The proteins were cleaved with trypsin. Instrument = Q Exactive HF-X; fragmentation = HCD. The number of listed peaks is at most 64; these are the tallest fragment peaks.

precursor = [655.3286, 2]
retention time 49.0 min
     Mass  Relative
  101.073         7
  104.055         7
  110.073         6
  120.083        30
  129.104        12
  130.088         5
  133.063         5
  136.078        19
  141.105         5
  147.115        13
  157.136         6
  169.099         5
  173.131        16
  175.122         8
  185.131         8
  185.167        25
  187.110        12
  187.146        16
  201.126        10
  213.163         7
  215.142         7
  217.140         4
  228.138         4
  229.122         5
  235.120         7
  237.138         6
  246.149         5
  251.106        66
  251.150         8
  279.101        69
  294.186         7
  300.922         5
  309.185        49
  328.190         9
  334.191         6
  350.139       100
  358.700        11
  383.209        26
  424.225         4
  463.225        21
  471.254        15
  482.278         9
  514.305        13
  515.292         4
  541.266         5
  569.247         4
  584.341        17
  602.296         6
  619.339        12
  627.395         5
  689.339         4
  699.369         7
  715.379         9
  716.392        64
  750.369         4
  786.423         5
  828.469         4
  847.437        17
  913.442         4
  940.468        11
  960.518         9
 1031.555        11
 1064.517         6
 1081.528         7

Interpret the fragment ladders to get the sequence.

The 2+ precursor ion, m/z 655.3286, has neutral mass 1308.643 Da.

y series (read from the C-terminus; start 19.018, water plus a proton):
y1 133.063: +114.045 = N
y2 246.149: +113.086 = L/I
y3 383.209: +137.060 = H
y4 482.278: +99.069 = V
y5 619.339: +137.061 = H
y6 716.392: +97.053 = P
y7 847.437: +131.045 = M
y8 960.518: +113.081 = L/I
y9 1031.555: +71.037 = A
Interval from the last y ion to the full peptide (MH+): 278.09 = a gap (could be D + Y, or F + M, or M + M(+15.99), in either order)

Here is the b series, read from the N-terminus and starting from a proton (1.007):
b2 279.101: +278.094 = a gap (could be D + Y, or F + M, or M + M(+15.99), in either order)
b3 350.139: +71.038 = A
b4 463.225: +113.086 = L/I
b? 1064.517: +601.292 = a gap, not read here
What remains between the final b ion and the whole peptide (MH+, less water)? 227.12 = a gap (could be A + R, or L/I + N, or Q + V, in either order)

Sequence with mass gaps: (278.094 Da)ALMPHVHLN. Mass does not tell L from I, so L stands for either.

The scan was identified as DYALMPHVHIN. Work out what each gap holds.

Gap 278.094 -> DY (278.090)
The peptide's calculated mass is 1308.628 Da.

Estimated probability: 99%
Fragment matches: 133.06 -> y1 +N | 246.15 -> y2 +I | 383.21 -> y3 +H | 482.28 -> y4 +V | 619.34 -> y5 +H | 716.39 -> y6 +P | 358.70 -> y6^2 | 847.44 -> y7 +M | 424.23 -> y7^2 | 960.52 -> y8 +L | 1031.56 -> y9 +A | 279.10 -> b2 +DY | 350.14 -> b3 +A | 463.23 -> b4 +L | 1064.52 -> b9 | 228.14 -> y2-H2O | 229.12 -> y2-NH3 | 699.37 -> y6-NH3 | 251.11 -> a2 | 157.14 -> AL-CO internal | 185.13 -> AL internal | 235.12 -> PH internal | 237.14 -> HV internal | 334.19 -> PHV internal | 471.25 -> PHVH internal | 584.34 -> PHVHI internal | 104.06 -> immonium M | 110.07 -> immonium H | 136.08 -> immonium Y